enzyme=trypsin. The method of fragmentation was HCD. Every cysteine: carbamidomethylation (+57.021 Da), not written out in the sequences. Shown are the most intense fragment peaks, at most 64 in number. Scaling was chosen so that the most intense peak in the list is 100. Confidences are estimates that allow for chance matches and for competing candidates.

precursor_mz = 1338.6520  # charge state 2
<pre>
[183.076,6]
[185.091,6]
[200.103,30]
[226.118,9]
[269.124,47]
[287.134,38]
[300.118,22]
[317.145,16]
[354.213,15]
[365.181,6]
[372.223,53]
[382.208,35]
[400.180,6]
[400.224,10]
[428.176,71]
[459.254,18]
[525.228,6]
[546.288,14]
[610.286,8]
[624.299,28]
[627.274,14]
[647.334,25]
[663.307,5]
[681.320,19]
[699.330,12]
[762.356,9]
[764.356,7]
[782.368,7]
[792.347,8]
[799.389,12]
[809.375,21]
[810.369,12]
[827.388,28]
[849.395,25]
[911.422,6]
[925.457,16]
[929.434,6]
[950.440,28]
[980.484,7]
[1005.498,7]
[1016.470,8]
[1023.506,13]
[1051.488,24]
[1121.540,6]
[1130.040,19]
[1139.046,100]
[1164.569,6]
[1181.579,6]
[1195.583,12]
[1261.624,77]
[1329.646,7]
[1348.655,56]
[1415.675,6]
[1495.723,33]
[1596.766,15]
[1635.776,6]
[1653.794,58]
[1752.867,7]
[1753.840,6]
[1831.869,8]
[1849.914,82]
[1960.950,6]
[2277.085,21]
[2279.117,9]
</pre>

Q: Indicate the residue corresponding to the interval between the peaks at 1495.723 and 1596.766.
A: The observed gap, 101.043, agrees with the residue mass of threonine (T), 101.048.

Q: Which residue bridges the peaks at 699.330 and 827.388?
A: Gap 128.058: glutamine (Q), residue mass 128.059.

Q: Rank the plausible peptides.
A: AQSLPSDQPVGTFSPLTTSDTSSPQK
Match confidence: 99%

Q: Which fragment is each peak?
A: b2-NH3 at 183.076, int(PS) at 185.091, b2 at 200.103, int(QP) at 226.118, b3-H2O at 269.124, b3 at 287.134, int(PSD) at 300.118, y3-H2O at 354.213, y3 at 372.223, b4-H2O at 382.208, int(SSPQ) at 400.180, int(PSDQ) at 428.176, y4 at 459.254, int(PSDQP) at 525.228, y5 at 546.288, int(PSDQPV) at 624.299, y6 at 647.334, b7-H2O at 681.320, b7 at 699.330, y7 at 762.356, a8 at 799.389, b8-H2O at 809.375, b8-NH3 at 810.369, b8 at 827.388, y8 at 849.395, y18²⁺ at 925.457, y9 at 950.440, y19-H2O²⁺ at 980.484, b10-H2O at 1005.498, b10 at 1023.506, y10 at 1051.488, y22-H2O²⁺ at 1130.040, y22²⁺ at 1139.046, y11 at 1164.569, b12 at 1181.579, y23²⁺ at 1195.583, y12 at 1261.624, p-H2O²⁺ at 1329.646, y13 at 1348.655, b14 at 1415.675, y14 at 1495.723, y15 at 1596.766, y16-H2O at 1635.776, y16 at 1653.794, y17 at 1752.867, y18 at 1849.914, y19-NH3 at 1960.950, y22 at 2277.085